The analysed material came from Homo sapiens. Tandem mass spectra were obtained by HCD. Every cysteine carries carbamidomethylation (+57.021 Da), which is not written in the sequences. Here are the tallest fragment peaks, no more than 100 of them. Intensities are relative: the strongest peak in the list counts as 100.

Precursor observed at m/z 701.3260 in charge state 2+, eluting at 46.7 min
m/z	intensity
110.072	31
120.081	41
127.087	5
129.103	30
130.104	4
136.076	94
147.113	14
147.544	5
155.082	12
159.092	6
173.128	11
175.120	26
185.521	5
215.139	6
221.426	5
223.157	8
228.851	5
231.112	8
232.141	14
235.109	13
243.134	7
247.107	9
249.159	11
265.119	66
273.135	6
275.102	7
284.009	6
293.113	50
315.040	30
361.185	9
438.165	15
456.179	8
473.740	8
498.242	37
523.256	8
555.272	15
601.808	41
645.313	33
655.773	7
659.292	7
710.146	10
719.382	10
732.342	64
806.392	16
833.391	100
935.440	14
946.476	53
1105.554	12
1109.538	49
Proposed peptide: EYYLTSFHEGR (prob. 0.99)
PTMs: none; Share of listed intensity explained: 70%; Bonds covered: 9 of 10; Protein's organism: Homo sapiens; Neutral mass: 1400.637 Da; Order taken from the database: E1-Y2
Assignments: 833.391 = y7, 136.076 = Y immonium, 265.119 = a2, 732.342 = y6, 946.476 = y8, 293.113 = b2, 1109.538 = y9, 120.081 = F immonium, 498.242 = y4, 645.313 = y5, 110.072 = H immonium, 175.120 = y1, 438.165 = b3-H2O, 555.272 = y9^2+, 232.141 = y2, 235.109 = int(SF), 361.185 = y3, 473.740 = y8^2+, 456.179 = b3, 275.102 = b2-H2O, 215.139 = int(LT)